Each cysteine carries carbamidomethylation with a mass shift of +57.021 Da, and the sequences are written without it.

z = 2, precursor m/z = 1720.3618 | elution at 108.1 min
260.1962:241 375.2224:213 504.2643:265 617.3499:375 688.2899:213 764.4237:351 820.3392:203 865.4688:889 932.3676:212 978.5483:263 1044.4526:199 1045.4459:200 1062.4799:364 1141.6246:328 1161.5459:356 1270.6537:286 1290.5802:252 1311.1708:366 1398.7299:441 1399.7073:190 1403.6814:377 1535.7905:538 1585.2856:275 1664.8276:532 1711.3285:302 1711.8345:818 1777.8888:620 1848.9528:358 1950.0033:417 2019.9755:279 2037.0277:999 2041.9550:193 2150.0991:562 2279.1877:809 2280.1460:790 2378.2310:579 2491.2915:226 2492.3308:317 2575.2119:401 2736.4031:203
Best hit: GVDNTFADELVELSTALEHQEYITFLEDLK (0.90)
Mods: none; Chemical formula: C154H235N35O54; Precursor mass error: +10.8 ppm; Intensity explained: 86%; Cleavages seen: 21 of 29; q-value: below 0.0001; Source protein: Complement component 1 Q subcomponent-binding protein, mitochondrial (C1QBP, Q07021); Location: 247-276; Stretches of unproven order: G1-D8, L29-K30
Annotation: y2 at 260.1962, y3 at 375.2224, y4 at 504.2643, y5 at 617.3499, b7-17 at 688.2899, y6 at 764.4237, b8 at 820.3392, y7 at 865.4688, b9-17 at 932.3676, y8 at 978.5483, b10-18 at 1044.4526, b10-17 at 1045.4459, b10 at 1062.4799, y9 at 1141.6246, b11 at 1161.5459, y10 at 1270.6537, b12 at 1290.5802, y11 at 1398.7299, b13 at 1403.6814, y12 at 1535.7905, y13 at 1664.8276, precursor-18^2 at 1711.3285, precursor-17^2 at 1711.8345, y14 at 1777.8888, y15 at 1848.9528, y16 at 1950.0033, y17-17 at 2019.9755, y17 at 2037.0277, b19 at 2041.9550, y18 at 2150.0991, y19 at 2279.1877, y20 at 2378.2310, y21 at 2491.2915, b23 at 2575.2119

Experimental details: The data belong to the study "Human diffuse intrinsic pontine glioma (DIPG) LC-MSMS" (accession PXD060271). The sample was taken from Homo sapiens. Proteolysis: trypsin. MS instrument: Q Exactive HF | fragmentation: HCD.